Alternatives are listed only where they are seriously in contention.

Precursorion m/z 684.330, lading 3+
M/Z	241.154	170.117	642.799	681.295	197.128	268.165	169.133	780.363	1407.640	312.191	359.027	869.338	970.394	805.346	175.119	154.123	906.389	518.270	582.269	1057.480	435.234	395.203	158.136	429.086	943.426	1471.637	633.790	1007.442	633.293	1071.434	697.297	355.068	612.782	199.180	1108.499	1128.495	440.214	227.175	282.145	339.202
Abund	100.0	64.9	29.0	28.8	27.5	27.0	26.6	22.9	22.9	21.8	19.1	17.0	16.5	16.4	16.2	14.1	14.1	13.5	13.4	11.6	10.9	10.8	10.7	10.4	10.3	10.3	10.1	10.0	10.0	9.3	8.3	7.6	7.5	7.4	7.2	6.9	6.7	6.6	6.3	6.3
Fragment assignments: 175.119 [y1 +R], 435.234 [y3 +PY], 582.269 [y4 +M(ox)], 697.297 [y5 +D], 869.338 [y7 +GD], 970.394 [y8 +T], 1071.434 [y9 +T], 1471.637 [y13], 518.270 [y4-CH4SO], 633.293 [y5-CH4SO], 805.346 [y7-CH4SO], 906.389 [y8-CH4SO], 1007.442 [y9-CH4SO], 1407.640 [y13-CH4SO]
Matches:
1. AVAAPVAPTTTTTGDDM(ox)PYR, high, 90%
Molecular formula: C87H139N23O32S; Intensity explained: 27%; Protein match: Flavodoxin-like domain-containing protein (CHLRE_16g691800v5, A0A2K3CSH6); Species: Chlamydomonas reinhardtii; Precursor neutral mass: 2049.968 Da

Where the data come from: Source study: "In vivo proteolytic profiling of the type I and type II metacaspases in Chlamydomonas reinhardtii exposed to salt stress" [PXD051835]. Species of origin: Chlamydomonas reinhardtii. The sample: material: cells; extract: N-terminal peptides enriched by strong cation exchange; mix: wild type (light label) and metacaspase mutant (heavy label). The peptides result from digestion with trypsin. Spectra were acquired by HCD fragmentation; the instrument was Q Exactive HF.